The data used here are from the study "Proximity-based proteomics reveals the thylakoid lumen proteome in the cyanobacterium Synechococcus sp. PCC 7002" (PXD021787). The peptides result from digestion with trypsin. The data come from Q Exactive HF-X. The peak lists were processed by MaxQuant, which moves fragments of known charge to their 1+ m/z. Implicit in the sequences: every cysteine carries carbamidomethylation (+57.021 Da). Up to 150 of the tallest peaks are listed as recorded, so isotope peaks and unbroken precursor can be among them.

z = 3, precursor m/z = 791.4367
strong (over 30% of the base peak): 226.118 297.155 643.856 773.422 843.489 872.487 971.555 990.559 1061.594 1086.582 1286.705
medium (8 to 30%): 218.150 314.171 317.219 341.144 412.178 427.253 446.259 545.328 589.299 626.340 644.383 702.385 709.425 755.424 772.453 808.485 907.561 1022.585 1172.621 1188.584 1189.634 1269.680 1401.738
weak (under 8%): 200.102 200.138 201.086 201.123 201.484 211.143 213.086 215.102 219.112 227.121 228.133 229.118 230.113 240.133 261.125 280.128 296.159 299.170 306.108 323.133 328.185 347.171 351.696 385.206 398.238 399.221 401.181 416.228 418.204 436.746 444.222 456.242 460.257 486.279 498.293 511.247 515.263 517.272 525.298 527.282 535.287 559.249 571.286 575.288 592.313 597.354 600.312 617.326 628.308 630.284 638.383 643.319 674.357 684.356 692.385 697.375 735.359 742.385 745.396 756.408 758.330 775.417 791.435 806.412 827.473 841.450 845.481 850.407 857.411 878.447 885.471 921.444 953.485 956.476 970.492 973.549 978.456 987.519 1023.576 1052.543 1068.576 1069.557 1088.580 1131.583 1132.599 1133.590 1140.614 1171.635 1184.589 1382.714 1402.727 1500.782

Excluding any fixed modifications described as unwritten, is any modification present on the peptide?
Yes: oxidation on M2.

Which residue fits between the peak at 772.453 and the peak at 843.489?
Taking the difference yields 71.036, in agreement with alanine (A), residue mass 71.037.

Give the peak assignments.
y2 +AK (218.150) | y3 +V (317.219) | y4 +E (446.259) | y5 +V (545.328) | y7 +QV (772.453) | y8 +A (843.489) | y9 +F (990.559) | y10 +A (1061.594) | y12 +PQ (1286.705) | y12(2+) (643.856) | y13 +D (1401.738) | b4 (460.257) | b5 +E (589.299) | b6 +L (702.385) | b6(2+) (351.696) | b7 +A (773.422) | b8 +V (872.487) | b8(2+) (436.746) | b9 +V (971.555) | b9(2+) (486.279) | b10 +D (1086.582) | y2-H2O (200.138) | y2-NH3 (201.123) | y11-H2O (1171.635) | y11-NH3 (1172.621) | y12-NH3 (1269.680) | y14-NH3(2+) (742.385) | b5-CH4SO (525.298) | b5-H2O (571.286) | b6-CH4SO (638.383) | b7-CH4SO (709.425) | b8-CH4SO (808.485) | b9-CH4SO (907.561) | b10-CH4SO (1022.585) | b10-H2O (1068.576) | b10-NH3 (1069.557) | b10-NH3(2+) (535.287) | precursor(3+) (791.435) | internal-QA (200.102) | internal-AE (201.086) | internal-DP (213.086) | internal-VD (215.102) | internal-AF (219.112) | internal-PQ (226.118) | internal-QV (228.133) | internal-VE (229.118) | internal-M(ox)L (261.125) | internal-LAE-H2O (296.159) | internal-PQA (297.155) | internal-AQV (299.170) | internal-LAE (314.171) | internal-VVE (328.185) | internal-DPQ (341.144) | internal-QAF (347.171) | internal-AELA (385.206) | internal-AQVV (398.238) | internal-VEVA (399.221) | internal-DPQA (412.178) | internal-QAFA (418.204) | internal-LAEL (427.253) | internal-PQAF (444.222) | internal-QVVE (456.242) | internal-PQAFA (515.263) | internal-PQAFAQ (643.319) | internal-PQ M+1 (227.121)

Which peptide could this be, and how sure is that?
KM(ox)LAELAVVDPQAFAQVVEVAK - very strong

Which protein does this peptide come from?
Large ribosomal subunit protein bL20 (rplT, B1XIQ9, Picosynechococcus sp.), residues 93 to 114.